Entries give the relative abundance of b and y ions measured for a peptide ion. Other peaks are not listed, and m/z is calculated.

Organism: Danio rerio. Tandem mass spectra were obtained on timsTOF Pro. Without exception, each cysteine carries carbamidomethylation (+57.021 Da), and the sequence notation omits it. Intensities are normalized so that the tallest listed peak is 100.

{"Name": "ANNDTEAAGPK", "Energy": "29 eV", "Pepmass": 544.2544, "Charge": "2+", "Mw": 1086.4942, "peak_mz": [244.166, 300.130, 301.187, 372.224, 415.157, 443.261, 572.304, 645.247, 673.352, 788.378, 902.421], "y": [47, 27, 23, 45, 46, 79, 34, 24, 100, 23, 54], "assignment": ["y2", "b3", "y3", "y4", "b4", "y5", "y6", "b6", "y7", "y8", "y9"]}

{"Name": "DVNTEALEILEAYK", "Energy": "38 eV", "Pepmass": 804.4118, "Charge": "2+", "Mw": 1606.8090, "peak_mz": [215.103, 310.176, 329.146, 381.213, 430.193, 510.256, 559.236, 623.340, 630.273, 736.424, 743.357, 865.467, 872.400, 978.551, 985.484, 1049.588, 1098.568, 1178.630], "y": [28, 57, 45, 86, 64, 28, 32, 100, 80, 39, 51, 13, 79, 42, 32, 14, 24, 12], "assignment": ["b2", "y2", "b3", "y3", "b4", "y4", "b5", "y5", "b6", "y6", "b7", "y7", "b8", "y8", "b9", "y9", "b10", "y10"]}

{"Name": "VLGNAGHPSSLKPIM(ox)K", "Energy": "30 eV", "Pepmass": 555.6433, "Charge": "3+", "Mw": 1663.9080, "peak_mz": [213.160, 294.148, 384.224, 407.232, 416.752, 417.217, 455.261, 460.268, 504.285, 508.794, 512.283, 577.324, 605.834, 629.849, 632.380, 641.353, 649.342, 686.391, 698.374, 726.885, 745.464, 783.427, 832.496, 919.528, 920.458, 1016.581, 1033.542, 1161.637, 1210.661], "y": [17, 25, 16, 33, 22, 8, 8, 16, 100, 28, 20, 27, 22, 15, 16, 19, 14, 7, 51, 16, 16, 43, 17, 21, 7, 44, 6, 6, 6], "assignment": ["b2", "y2", "b4", "y3", "y7(2+)", "b9(2+)", "b5", "y8(2+)", "y4", "y9(2+)", "b6", "y10(2+)", "y11(2+)", "b13(2+)", "y5", "y12(2+)", "b7", "b14(2+)", "y13(2+)", "y14(2+)", "y6", "y15(2+)", "y7", "y8", "b10", "y9", "b11", "b12", "y11"]}

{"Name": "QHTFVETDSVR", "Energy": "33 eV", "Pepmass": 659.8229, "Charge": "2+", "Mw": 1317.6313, "peak_mz": [266.125, 361.219, 367.172, 476.246, 514.241, 577.294, 613.309, 706.337, 805.405, 843.400, 952.473, 1053.521, 1190.580], "y": [56, 100, 30, 20, 61, 48, 34, 25, 15, 18, 25, 33, 26], "assignment": ["b2", "y3", "b3", "y4", "b4", "y5", "b5", "y6", "y7", "b7", "y8", "y9", "y10"]}

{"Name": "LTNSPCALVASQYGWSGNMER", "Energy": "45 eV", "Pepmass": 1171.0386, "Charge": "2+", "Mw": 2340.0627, "peak_mz": [416.214, 435.202, 549.245, 606.266, 673.297, 693.298, 857.419, 879.378, 936.399, 956.487, 1027.524, 1099.463, 1227.521, 1242.615, 1314.553, 1385.590, 1405.678, 1484.659], "y": [100, 40, 15, 43, 48, 40, 76, 34, 33, 46, 28, 36, 16, 28, 34, 51, 13, 13], "assignment": ["b4", "y3", "y4", "y5", "b6", "y6", "b8", "y7", "y8", "b9", "b10", "y9", "y10", "b12", "y11", "y12", "b13", "y13"]}

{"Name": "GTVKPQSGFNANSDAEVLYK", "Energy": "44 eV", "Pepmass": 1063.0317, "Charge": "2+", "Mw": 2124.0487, "peak_mz": [258.145, 310.176, 386.240, 423.260, 522.329, 611.351, 698.383, 722.408, 837.435, 902.473, 924.467, 1087.553, 1109.547, 1201.596, 1642.771], "y": [70, 72, 61, 100, 16, 46, 42, 63, 18, 75, 35, 16, 35, 19, 16], "assignment": ["b3", "y2", "b4", "y3", "y4", "b6", "b7", "y6", "y7", "b9", "y8", "b11", "y10", "b12", "y15"]}

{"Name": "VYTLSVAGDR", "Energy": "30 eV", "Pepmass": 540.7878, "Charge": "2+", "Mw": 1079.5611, "peak_mz": [263.139, 347.167, 364.187, 418.204, 517.273, 604.305, 717.389, 734.408, 818.437, 981.500], "y": [14, 27, 42, 35, 12, 93, 37, 21, 100, 11], "assignment": ["b2", "y3", "b3", "y4", "y5", "y6", "y7", "b7", "y8", "y9"]}

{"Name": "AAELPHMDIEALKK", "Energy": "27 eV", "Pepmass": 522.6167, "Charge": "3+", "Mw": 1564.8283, "peak_mz": [272.124, 275.208, 385.208, 388.292, 459.329, 542.795, 554.261, 588.372, 591.321, 647.863, 701.456, 712.384, 747.903, 816.483, 865.387, 947.523, 1084.582], "y": [19, 21, 9, 11, 10, 19, 4, 12, 100, 31, 15, 51, 30, 14, 4, 11, 5], "assignment": ["b3", "y2", "b4", "y3", "y4", "y9(2+)", "b10(2+)", "y5", "y10(2+)", "y11(2+)", "y6", "y12(2+)", "y13(2+)", "y7", "b8", "y8", "y9"]}

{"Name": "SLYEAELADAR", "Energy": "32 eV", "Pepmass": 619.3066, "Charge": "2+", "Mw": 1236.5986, "peak_mz": [246.156, 361.183, 364.187, 432.220, 493.229, 545.304, 564.266, 674.347, 693.309, 745.384, 806.393, 874.427, 877.430, 1037.490, 1150.574], "y": [43, 30, 50, 47, 23, 42, 27, 54, 19, 100, 16, 38, 32, 33, 12], "assignment": ["y2", "y3", "b3", "y4", "b4", "y5", "b5", "y6", "b6", "y7", "b7", "y8", "b8", "y9", "y10"]}

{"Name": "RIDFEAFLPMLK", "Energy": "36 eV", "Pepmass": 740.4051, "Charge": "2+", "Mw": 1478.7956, "peak_mz": [260.197, 385.219, 391.237, 488.290, 601.374, 661.330, 732.367, 819.480, 879.436, 948.522, 992.520, 1220.613], "y": [19, 14, 29, 100, 20, 13, 33, 16, 19, 7, 36, 22], "assignment": ["y2", "b3", "y3", "y4", "y5", "b5", "b6", "y7", "b7", "y8", "b8", "b10"]}

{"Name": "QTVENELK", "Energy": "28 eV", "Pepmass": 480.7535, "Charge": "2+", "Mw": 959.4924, "peak_mz": [260.197, 329.182, 389.239, 458.225, 503.282, 572.267, 632.325, 731.393, 814.394, 832.441], "y": [12, 10, 12, 7, 18, 5, 100, 35, 4, 7], "assignment": ["y2", "b3", "y3", "b4", "y4", "b5", "y5", "y6", "b7", "y7"]}

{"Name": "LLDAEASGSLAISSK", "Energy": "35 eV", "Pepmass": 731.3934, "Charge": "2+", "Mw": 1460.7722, "peak_mz": [227.175, 234.145, 321.177, 342.202, 413.239, 434.261, 505.298, 542.282, 613.319, 618.382, 700.351, 705.414, 757.373, 762.436, 844.405, 849.468, 920.505, 957.489, 1028.526, 1049.547, 1120.584, 1141.610, 1235.611, 1348.695], "y": [16, 11, 27, 61, 57, 31, 72, 100, 22, 16, 26, 47, 23, 77, 32, 82, 69, 13, 20, 42, 41, 8, 44, 6], "assignment": ["b2", "y2", "y3", "b3", "b4", "y4", "y5", "b5", "b6", "y6", "b7", "y7", "b8", "y8", "b9", "y9", "y10", "b10", "b11", "y11", "y12", "b12", "y13", "y14"]}

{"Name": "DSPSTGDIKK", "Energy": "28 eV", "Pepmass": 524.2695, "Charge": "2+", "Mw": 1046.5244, "peak_mz": [275.208, 300.119, 387.151, 388.292, 503.319, 545.220, 560.340, 660.247, 661.388, 748.420, 845.473, 932.505], "y": [96, 20, 12, 87, 21, 34, 100, 36, 96, 29, 18, 9], "assignment": ["y2", "b3", "b4", "y3", "y4", "b6", "y5", "b7", "y6", "y7", "y8", "y9"]}

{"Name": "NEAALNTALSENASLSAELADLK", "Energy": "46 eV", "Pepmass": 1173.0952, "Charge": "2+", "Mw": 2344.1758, "peak_mz": [244.093, 260.197, 315.130, 375.224, 386.167, 446.261, 499.251, 559.345, 613.294, 688.388, 714.342, 759.425, 785.379, 846.457, 898.463, 959.541, 985.495, 1046.573, 1117.610, 1231.653, 1447.728], "y": [70, 76, 15, 15, 17, 71, 64, 55, 59, 100, 29, 48, 14, 59, 64, 39, 18, 14, 41, 67, 36], "assignment": ["b2", "y2", "b3", "y3", "b4", "y4", "b5", "y5", "b6", "y6", "b7", "y7", "b8", "y8", "b9", "y9", "b10", "y10", "y11", "y12", "y14"]}